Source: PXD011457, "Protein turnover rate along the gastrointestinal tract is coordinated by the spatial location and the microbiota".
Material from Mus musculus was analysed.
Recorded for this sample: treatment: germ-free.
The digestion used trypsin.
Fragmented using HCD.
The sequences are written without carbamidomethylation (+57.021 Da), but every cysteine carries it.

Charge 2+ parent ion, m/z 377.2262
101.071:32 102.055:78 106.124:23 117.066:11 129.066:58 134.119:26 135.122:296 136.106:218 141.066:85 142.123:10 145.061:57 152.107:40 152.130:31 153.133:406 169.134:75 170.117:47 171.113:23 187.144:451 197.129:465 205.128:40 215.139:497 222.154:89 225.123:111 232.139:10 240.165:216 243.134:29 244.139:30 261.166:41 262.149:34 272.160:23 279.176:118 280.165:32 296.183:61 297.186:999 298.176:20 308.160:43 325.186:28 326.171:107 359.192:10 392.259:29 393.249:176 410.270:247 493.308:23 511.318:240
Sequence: ELTIGSK[Label:13C(6)] [0.99]
Elemental formula: C26[13C]6H58N8O12
Monoisotopic mass: 752.4375 Da
Precursor error: +0.4 ppm
Explained intensity: 75%
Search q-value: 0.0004
Measured neutral mass: 752.438 Da
Interpreted peaks: 102.055: a1, 117.066: int GS-CO, 135.122: y1-H2O, 136.106: y1-NH3, 145.061: int GS, 153.133: y1, 171.113: int IG, 197.129: y4-NH3^2, 215.139: a2, 222.154: y2-H2O, 225.123: b2-H2O, 240.165: y2, 243.134: b2, 272.160: int TIG, 279.176: y3-H2O, 297.186: y3, 326.171: b3-H2O, 359.192: int TIGS, 392.259: y4-H2O, 410.270: y4, 493.308: y5-H2O, 511.318: y5